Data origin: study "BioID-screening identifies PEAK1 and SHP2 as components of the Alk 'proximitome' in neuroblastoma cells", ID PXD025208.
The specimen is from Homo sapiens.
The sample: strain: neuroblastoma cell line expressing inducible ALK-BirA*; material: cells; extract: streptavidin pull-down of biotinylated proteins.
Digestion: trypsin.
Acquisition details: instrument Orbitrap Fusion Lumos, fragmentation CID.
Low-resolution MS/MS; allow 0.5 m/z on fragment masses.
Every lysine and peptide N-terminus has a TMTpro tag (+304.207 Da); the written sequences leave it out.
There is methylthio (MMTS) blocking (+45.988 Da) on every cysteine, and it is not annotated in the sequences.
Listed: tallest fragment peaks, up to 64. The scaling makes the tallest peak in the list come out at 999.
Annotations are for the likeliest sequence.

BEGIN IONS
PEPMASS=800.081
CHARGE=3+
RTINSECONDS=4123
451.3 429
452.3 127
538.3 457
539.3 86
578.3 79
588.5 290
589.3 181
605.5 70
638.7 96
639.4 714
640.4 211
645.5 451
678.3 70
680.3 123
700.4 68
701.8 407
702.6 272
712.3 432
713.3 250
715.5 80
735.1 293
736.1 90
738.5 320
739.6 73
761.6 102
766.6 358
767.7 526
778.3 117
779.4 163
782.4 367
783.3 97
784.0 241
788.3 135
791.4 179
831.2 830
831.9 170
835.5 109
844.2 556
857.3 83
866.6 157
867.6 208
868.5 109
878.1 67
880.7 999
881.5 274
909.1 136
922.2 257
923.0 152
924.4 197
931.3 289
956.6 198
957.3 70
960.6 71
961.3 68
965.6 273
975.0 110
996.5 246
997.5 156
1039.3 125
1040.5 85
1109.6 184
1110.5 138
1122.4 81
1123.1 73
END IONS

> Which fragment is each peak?
451.3 -> y1, 452.3 -> y1+i, 538.3 -> y2, 539.3 -> y2+i, 639.4 -> y3, 640.4 -> y3+i, 645.5 -> b8^2, 680.3 -> y9^2, 701.8 -> b9^2, 712.3 -> b3, 713.3 -> b3+i, 738.5 -> y4, 739.6 -> y4+i, 766.6 -> b10^2, 791.4 -> b4-H2O, 831.2 -> b11^2, 844.2 -> y12^2, 867.6 -> y5, 868.5 -> y5+i, 880.7 -> b12^2, 924.4 -> b5, 931.3 -> b13^2, 965.6 -> b14-H2O^2, 996.5 -> y6, 997.5 -> y6+i, 1109.6 -> y7, 1110.5 -> y7+i

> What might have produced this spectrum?
EYDPDDHLIEEVTSK [0.99]

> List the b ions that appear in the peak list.
b3, b5, b8, b9, b10, b11, b12 and b13.

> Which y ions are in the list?
y1, y2, y3, y4, y5, y6, y7, y9 and y12.

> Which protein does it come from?
S-adenosyl-L-methionine-dependent tRNA 4-demethylwyosine synthase TYW1B (TYW1B, Q6NUM6), residues 69 to 83 (other genes whose proteins hold it: 1).

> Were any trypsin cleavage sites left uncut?
Zero.